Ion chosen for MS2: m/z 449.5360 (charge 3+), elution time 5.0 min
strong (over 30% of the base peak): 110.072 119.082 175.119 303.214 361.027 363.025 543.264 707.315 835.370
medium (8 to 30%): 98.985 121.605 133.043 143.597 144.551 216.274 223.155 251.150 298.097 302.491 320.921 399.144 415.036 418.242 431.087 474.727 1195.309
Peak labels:
mz,ion
175.12,y1 +R
303.21,y2 +K
418.24,y3 +D
707.32,y5 +EC[Carbamidomethyl]
835.37,y6 +Q
474.73,y7++ +I
543.26,y8++ +H
399.14,b3 +TC[Carbamidomethyl]H
143.60,y2-NH3++
223.16,int. HI-CO
251.15,int. HI
298.10,int. C[Carbamidomethyl]H
110.07,H immonium
133.04,C(cam) immonium
Candidate peptides:
1. TC[Carbamidomethyl]HIQEC[Carbamidomethyl]DKR (confidence 0.99)
Elemental formula: C52H87N19O19S2
Theoretical neutral mass: 1345.5867 Da
Mass error: -0.4 ppm
Backbone bonds with an ion: 7 of 9
Protein: Thrombospondin-1 (THBS1, P07996)
Protein's organism: Homo sapiens
Measured neutral mass: 1345.586 Da
Order taken from the database: T1-C2, E6-C7

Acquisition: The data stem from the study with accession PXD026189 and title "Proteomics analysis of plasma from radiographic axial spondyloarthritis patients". Sample: Homo sapiens. Sample details: material: depleted plasma; treatment: adalimumab; clinical group: axial spondyloarthritis, responder. Digestion of the proteins employed trypsin. Spectrometer: Q Exactive HF.